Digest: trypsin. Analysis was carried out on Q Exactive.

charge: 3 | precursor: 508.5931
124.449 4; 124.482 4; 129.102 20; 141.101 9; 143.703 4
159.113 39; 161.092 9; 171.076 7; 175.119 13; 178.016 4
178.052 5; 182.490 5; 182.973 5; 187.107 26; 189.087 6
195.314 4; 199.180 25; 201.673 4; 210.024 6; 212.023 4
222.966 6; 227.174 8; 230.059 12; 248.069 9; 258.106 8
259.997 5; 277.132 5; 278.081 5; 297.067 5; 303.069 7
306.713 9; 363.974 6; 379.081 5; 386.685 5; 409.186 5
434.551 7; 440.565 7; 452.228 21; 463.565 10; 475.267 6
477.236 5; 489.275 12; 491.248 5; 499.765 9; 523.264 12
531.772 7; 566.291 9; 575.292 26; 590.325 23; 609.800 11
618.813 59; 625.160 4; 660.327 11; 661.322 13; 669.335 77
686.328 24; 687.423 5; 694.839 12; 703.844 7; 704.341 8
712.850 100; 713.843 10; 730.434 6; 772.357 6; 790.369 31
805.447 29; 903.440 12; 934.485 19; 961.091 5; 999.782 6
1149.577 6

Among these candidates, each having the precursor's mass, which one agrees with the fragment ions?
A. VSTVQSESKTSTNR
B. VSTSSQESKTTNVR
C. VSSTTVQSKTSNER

Candidate B. b and y ion matches: 6 for A, 12 for B and 6 for C.

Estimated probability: 0.99
Fragment ions:
ion	m/z
a2	159.11
int ST-CO	161.09
int ST-H2O	171.08
y1	175.12
b2	187.11
int ST	189.09
int QE	258.11
y4	489.28
y9-NH3²⁺	523.26
y9²⁺	531.77
y10-H2O²⁺	566.29
y10²⁺	575.29
y5	590.33
y11-H2O²⁺	609.80
y11²⁺	618.81
y12-H2O²⁺	660.33
y12²⁺	669.34
y13-H2O²⁺	703.84
y13-NH3²⁺	704.34
y13²⁺	712.85
y7	805.45
y8	934.49
y10	1149.58